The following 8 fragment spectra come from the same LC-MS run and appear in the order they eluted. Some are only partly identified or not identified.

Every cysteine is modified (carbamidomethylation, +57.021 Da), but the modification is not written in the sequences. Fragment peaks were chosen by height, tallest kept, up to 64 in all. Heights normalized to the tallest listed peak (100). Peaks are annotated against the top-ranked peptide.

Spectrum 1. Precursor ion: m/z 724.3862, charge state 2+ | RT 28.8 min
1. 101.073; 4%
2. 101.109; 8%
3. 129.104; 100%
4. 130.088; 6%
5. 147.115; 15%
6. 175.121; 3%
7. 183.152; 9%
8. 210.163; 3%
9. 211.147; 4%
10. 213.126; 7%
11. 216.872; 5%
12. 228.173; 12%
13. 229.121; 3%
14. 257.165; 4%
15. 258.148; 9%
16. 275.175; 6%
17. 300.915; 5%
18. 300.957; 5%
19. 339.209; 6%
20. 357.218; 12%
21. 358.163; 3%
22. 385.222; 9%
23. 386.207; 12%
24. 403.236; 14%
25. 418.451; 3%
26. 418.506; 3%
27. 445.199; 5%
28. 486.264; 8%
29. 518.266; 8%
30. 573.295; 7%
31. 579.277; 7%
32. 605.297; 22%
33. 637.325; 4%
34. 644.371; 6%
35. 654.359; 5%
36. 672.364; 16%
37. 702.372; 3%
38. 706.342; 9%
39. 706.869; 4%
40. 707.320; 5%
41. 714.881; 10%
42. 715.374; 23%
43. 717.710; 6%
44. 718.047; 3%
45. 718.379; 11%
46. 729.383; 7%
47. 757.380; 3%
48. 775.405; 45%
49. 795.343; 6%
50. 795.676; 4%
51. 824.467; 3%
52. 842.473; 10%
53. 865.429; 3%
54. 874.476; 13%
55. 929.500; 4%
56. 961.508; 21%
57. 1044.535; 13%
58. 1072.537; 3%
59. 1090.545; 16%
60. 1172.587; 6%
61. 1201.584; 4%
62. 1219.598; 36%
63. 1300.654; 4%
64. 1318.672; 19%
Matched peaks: 129.10 is y1-H2O, 775.41 is y7, 1219.60 is y11, 715.37 is prec-NH3^2, 605.30 is y5, 961.51 is y9, 1318.67 is y12, 672.36 is b6, 1090.55 is y10, 147.12 is y1, 403.24 is y3, 1044.54 is b10, 874.48 is y8, 386.21 is y3-NH3, 357.22 is b3, 228.17 is b2, 718.38 is y6, 842.47 is b8, 714.88 is prec-H2O^2, 385.22 is y3-H2O, 258.15 is y2-NH3, 486.26 is b4, 101.11 is a1, 518.27 is y4, 729.38 is b7, 573.30 is b5, 275.18 is y2, 130.09 is y1-NH3, 339.21 is b3-H2O, 644.37 is a6, 1172.59 is b11, 654.36 is b6-H2O, 445.20 is int(VEES), 101.07 is immonium Q, 257.17 is y2-H2O, 1300.65 is b12, 1201.58 is y11-H2O, 929.50 is b9, 211.15 is b2-NH3, 210.16 is b2-H2O, 824.47 is b8-H2O, 1072.54 is y10-H2O, 229.12 is int(VE), 358.16 is int(VEE)
Best candidate: KVEESVGLSDQQK via the M+1 peak - secure
Calculated monoisotopic mass: 1445.7362 Da | Taxon: Carnobacterium maltaromaticum

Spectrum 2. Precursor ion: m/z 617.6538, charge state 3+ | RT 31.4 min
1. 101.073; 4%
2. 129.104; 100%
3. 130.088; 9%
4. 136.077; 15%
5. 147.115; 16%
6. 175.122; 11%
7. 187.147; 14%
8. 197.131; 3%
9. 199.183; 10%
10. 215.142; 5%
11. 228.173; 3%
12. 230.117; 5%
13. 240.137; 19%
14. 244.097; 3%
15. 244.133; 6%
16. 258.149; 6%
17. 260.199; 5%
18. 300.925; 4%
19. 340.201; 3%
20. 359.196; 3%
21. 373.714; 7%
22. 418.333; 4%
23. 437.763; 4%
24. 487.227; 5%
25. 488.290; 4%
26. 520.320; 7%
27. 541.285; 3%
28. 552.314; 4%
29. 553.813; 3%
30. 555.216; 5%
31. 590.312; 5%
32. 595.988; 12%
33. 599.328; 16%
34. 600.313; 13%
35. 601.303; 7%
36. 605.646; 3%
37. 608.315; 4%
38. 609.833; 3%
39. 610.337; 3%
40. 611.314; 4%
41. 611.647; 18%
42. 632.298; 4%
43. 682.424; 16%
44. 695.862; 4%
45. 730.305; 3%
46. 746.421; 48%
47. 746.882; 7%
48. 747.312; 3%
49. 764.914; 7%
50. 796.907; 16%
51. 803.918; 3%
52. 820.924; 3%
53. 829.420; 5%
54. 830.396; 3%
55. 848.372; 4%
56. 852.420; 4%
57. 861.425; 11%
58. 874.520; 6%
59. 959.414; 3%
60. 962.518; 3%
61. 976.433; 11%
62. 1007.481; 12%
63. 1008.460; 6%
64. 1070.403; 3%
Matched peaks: 129.10 is y1-H2O, 746.42 is y6, 240.14 is b2-H2O, 611.65 is prec-NH3^3, 796.91 is y14^2, 682.42 is y6-CH4SO, 147.12 is y1, 600.31 is int(PELM[+15.9949]I), 595.99 is prec-CH4SO^3, 861.43 is y15^2, 976.43 is b9, 130.09 is y1-NH3, 373.71 is y6^2, 520.32 is y4, 601.30 is b11^2, 258.15 is b2, 874.52 is y7, 260.20 is y2, 487.23 is int(PELM[+15.9949]), 632.30 is b6, 848.37 is b8, 101.07 is immonium Q, 695.86 is y12^2, 611.31 is prec-H2O^3, 437.76 is y7^2, 852.42 is b15^2, 552.31 is y9^2, 359.20 is b3, 959.41 is b9-NH3, 730.31 is b7-NH3, 610.34 is y10^2 M+1, 609.83 is y10^2
Best candidate: KETTGDDTQKPELM[+15.9949]IK via the M+1 peak - secure
Calculated monoisotopic mass: 1848.9139 Da | Taxon: Carnobacterium maltaromaticum

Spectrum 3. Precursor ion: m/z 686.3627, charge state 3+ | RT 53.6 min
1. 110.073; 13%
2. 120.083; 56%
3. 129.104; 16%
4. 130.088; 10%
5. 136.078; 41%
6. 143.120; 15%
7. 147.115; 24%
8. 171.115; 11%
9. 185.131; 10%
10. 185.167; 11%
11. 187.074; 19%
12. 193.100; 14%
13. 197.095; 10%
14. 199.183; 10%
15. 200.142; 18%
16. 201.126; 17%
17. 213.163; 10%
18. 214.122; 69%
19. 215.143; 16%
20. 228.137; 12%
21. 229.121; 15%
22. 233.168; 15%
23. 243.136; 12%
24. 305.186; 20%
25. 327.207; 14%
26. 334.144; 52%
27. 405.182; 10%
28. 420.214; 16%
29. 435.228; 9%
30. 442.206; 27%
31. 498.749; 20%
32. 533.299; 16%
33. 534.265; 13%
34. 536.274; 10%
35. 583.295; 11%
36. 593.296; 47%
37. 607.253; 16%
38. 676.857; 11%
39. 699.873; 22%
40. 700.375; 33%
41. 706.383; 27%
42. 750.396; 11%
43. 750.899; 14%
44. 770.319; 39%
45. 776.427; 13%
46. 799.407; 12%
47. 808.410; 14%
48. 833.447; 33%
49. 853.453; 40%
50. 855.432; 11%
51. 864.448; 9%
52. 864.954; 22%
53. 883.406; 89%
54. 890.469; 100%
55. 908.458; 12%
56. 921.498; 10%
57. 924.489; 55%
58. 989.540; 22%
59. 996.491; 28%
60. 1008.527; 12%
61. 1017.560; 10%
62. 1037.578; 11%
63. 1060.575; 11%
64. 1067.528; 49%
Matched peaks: 890.47 is y10, 883.41 is b7, 214.12 is int(VGG), 1067.53 is b9, 136.08 is immonium Y, 770.32 is b6, 833.45 is y9, 996.49 is b8, 442.21 is b7^2, 147.12 is y1, 989.54 is y11, 305.19 is y3, 498.75 is b8^2, 201.13 is int(ID-CO), 533.30 is y5, 129.10 is y1-H2O, 607.25 is b5, 420.21 is y4, 143.12 is int(AV-CO), 229.12 is int(ID), 776.43 is y8, 534.27 is b9^2, 228.14 is int(AVG), 1060.58 is y12, 171.12 is int(AV), 185.17 is int(VI-CO), 185.13 is int(LA), 130.09 is y1-NH3, 213.16 is int(VI)
Best candidate: RDGYDYLLAVGGGSVIDGTK via the M+1 peak - secure
Calculated monoisotopic mass: 2055.0273 Da | Taxon: Carnobacterium maltaromaticum

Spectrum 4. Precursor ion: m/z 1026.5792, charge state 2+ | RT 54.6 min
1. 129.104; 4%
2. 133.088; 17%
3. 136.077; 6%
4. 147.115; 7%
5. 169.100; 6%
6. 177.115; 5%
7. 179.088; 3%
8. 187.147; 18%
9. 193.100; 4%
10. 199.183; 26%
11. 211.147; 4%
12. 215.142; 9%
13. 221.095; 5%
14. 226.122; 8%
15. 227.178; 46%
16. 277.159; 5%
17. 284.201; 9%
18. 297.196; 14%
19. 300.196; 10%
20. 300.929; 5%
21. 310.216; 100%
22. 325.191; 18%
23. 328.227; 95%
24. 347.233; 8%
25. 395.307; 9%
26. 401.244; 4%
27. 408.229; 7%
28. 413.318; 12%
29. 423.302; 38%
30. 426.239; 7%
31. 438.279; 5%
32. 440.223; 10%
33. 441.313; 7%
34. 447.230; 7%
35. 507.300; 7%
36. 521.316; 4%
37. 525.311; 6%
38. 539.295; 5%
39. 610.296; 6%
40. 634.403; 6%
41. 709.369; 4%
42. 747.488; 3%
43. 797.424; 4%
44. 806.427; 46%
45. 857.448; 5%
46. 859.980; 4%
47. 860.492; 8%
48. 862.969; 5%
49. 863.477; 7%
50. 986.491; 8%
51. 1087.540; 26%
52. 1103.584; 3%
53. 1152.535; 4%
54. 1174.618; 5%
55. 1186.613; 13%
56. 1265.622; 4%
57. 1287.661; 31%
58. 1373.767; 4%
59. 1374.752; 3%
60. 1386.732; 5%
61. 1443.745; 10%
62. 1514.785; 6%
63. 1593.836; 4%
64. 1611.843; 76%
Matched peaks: 310.22 is b3-H2O, 328.23 is b3, 1611.84 is y16, 227.18 is b2, 806.43 is y16^2, 423.30 is b4-H2O, 1287.66 is y12, 199.18 is a2, 1087.54 is y10, 187.15 is int(IT-CO), 325.19 is int(PAGV), 1186.61 is y11, 413.32 is a4, 300.20 is int(VTV), 1443.75 is y14, 215.14 is int(IT), 986.49 is y9, 226.12 is int(PAG), 347.23 is y3, 147.12 is y1, 426.24 is int(PAGVT), 441.31 is b4, 863.48 is y17^2 M+1, 525.31 is int(PAGVTV), 169.10 is int(PA), 1514.79 is y15, 862.97 is y17^2, 1386.73 is y13, 857.45 is y8, 129.10 is y1-H2O, 797.42 is y16-H2O^2, 211.15 is int(IP), 1593.84 is y16-H2O, 401.24 is int(VTVT), 747.49 is b8-H2O
Best candidate: IITIPAGVTVTEN[-17.0265]GNEITVK - outside chance; IITIPAGVTVTENGN[-17.0265]EITVK - outside chance

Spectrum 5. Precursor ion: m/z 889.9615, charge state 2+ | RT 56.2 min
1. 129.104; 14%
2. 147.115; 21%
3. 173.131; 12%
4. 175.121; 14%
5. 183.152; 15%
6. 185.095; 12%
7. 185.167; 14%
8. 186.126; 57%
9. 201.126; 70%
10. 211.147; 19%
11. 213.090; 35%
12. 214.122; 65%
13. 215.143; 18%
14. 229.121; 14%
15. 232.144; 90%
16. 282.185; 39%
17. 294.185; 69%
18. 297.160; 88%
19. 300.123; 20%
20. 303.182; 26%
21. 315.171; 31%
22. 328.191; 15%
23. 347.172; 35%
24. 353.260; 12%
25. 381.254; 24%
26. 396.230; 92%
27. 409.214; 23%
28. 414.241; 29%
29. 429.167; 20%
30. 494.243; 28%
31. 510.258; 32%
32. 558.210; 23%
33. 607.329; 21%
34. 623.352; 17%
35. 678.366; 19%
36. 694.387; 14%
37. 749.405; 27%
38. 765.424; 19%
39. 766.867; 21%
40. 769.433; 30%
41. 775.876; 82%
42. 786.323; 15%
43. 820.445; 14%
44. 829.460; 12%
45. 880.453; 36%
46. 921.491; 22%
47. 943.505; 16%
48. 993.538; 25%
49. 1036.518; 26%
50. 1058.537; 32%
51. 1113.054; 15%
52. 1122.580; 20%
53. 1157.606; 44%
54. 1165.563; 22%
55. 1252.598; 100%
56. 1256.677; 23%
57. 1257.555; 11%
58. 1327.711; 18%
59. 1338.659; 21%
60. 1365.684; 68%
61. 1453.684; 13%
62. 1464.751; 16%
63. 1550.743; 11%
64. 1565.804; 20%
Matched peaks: 1252.60 is y12, 396.23 is b4-H2O, 232.14 is y2, 297.16 is b3-H2O, 201.13 is int(VT), 1365.68 is y13, 214.12 is b2, 186.13 is a2, 347.17 is y3, 315.17 is b3, 414.24 is b4, 494.24 is y4, 749.41 is y7, 1036.52 is y10, 921.49 is y9, 1165.56 is y11, 607.33 is y5, 1565.80 is y15, 678.37 is y6, 1464.75 is y14, 820.45 is y8, 175.12 is y1, 173.13 is int(VT-CO)
Best candidate: NVTVISEDTAAALFN[+0.9840]GR - secure
Calculated monoisotopic mass: 1777.8846 Da | Taxon: Carnobacterium maltaromaticum

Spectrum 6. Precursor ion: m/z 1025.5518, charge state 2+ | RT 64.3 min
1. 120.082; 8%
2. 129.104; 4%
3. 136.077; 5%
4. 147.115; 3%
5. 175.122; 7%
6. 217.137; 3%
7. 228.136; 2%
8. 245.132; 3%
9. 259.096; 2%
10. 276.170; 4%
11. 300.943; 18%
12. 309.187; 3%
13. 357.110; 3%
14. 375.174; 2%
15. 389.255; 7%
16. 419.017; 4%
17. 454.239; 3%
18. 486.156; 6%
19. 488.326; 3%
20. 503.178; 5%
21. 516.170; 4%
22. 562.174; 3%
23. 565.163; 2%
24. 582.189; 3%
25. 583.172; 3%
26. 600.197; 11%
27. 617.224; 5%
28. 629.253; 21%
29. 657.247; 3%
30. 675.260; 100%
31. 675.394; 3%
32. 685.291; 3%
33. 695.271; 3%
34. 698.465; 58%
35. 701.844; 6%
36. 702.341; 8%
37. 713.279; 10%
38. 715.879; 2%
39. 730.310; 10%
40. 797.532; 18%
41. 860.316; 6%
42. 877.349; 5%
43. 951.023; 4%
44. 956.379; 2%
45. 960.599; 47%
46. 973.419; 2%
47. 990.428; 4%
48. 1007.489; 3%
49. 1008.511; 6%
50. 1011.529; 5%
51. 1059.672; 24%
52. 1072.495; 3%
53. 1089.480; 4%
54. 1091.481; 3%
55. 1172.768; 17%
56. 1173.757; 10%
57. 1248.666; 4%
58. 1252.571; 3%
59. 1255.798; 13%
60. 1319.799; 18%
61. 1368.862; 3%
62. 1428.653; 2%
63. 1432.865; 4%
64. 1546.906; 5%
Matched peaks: 698.47 is y6, 960.60 is y8, 1059.67 is y9, 797.53 is y7, 1319.80 is y11, 1172.77 is y10, 1255.80 is y11-CH4SO, 600.20 is b6-NH3, 713.28 is b7-NH3, 730.31 is b7, 389.26 is y3, 175.12 is y1, 486.16 is b5-NH3, 860.32 is b8-NH3, 136.08 is immonium Y, 503.18 is b5, 617.22 is b6, 877.35 is b8, 1546.91 is y13, 990.43 is b9, 276.17 is y2, 1432.87 is y12, 488.33 is y4, 1252.57 is b11, 357.11 is b4-NH3, 375.17 is int(NIM[+15.9949]), 973.42 is b9-NH3, 228.14 is int(NI)
Best candidate: N[+0.9840]GSNENIM[+15.9949]LVYVPIVLTR via the M+1 peak - favoured; NGSN[+0.9840]ENIM[+15.9949]LVYVPIVLTR via the M+1 peak - outside chance
Taxon: Carnobacterium maltaromaticum

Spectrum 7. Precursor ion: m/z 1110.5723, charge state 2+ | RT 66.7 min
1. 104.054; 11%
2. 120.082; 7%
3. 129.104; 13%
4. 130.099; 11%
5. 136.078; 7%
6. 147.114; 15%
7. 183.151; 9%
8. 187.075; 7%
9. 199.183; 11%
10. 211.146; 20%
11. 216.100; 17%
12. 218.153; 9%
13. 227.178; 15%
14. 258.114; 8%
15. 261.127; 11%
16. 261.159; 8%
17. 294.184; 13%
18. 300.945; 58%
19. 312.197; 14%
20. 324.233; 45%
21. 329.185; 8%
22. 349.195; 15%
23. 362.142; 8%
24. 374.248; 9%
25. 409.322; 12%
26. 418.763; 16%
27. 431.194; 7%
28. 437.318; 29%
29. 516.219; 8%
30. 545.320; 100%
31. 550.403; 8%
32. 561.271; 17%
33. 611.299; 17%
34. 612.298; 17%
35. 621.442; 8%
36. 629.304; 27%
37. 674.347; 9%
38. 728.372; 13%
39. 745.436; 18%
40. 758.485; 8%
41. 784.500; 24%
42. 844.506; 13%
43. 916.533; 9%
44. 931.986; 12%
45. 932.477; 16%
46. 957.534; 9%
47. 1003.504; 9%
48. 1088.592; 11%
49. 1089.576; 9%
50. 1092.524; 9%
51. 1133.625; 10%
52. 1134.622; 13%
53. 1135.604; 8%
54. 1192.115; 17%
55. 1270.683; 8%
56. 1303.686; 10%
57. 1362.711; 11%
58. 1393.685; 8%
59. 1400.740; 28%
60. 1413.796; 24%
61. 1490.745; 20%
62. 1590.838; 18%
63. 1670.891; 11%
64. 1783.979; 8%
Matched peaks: 545.32 is y5, 629.30 is b6, 745.44 is y7, 612.30 is b6-H2O M+1, 611.30 is b6-H2O, 349.20 is y3, 147.11 is y1, 312.20 is int(PTI), 844.51 is y8, 1134.62 is y11 M+1, 129.10 is y1-H2O, 728.37 is b7, 294.18 is int(PTI-H2O), 104.05 is immonium M, 1133.63 is y11, 218.15 is y2, 516.22 is b5, 329.19 is int(AAVS)
Best candidate: MADPTIVEEVM[+15.9949]AAVSIPVMAK via the M+2 peak - probable
Calculated monoisotopic mass: 2217.1095 Da | Taxon: Carnobacterium maltaromaticum

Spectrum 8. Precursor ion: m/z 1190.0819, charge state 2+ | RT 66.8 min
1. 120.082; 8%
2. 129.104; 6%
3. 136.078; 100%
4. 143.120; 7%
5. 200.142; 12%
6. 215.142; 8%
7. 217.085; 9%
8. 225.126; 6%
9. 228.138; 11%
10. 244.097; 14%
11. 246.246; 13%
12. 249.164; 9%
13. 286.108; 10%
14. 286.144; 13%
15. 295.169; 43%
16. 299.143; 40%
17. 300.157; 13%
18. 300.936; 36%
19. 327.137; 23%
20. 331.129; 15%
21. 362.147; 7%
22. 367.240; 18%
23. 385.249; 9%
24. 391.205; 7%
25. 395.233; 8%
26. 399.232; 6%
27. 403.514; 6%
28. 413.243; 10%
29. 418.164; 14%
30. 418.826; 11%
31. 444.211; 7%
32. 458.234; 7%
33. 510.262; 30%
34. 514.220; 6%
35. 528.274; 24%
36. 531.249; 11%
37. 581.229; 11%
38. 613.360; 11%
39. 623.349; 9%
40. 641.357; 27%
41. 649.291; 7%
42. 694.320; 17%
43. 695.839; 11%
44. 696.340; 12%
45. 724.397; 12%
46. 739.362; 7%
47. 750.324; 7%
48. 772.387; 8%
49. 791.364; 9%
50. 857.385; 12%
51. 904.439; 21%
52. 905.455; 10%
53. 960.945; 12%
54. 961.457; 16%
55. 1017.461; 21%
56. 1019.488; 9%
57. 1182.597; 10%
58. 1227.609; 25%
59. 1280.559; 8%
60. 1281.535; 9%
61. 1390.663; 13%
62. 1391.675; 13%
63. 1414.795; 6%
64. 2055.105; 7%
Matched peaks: 136.08 is immonium Y, 295.17 is y2, 510.26 is b5-H2O, 641.36 is b6, 1227.61 is b11, 528.27 is b5, 1017.46 is b9, 331.13 is int(SEN), 418.16 is int(SSEN), 286.14 is int(GID), 1391.68 is b12 M+1, 1390.66 is b12, 300.16 is b3, 724.40 is b7-H2O, 613.36 is a6, 413.24 is b4, 385.25 is a4, 623.35 is b6-H2O, 395.23 is b4-H2O, 215.14 is a2, 458.23 is y3, 444.21 is int(SENL), 391.21 is int(NLY), 225.13 is b2-H2O
Best candidate: ELGIDITCDPIYSSENLYYI via the M+1 peak - probable
Calculated monoisotopic mass: 2377.1035 Da | Taxon: Carnobacterium maltaromaticum

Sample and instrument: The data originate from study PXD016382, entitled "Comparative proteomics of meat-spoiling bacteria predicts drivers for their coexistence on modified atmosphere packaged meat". Sample details: material: bacterial cells; medium: meat simulation medium; time: exponential growth phase. Peptides were produced with trypsin as the protease. Instrument used: Q Exactive HF-X. Fragmentation used: HCD.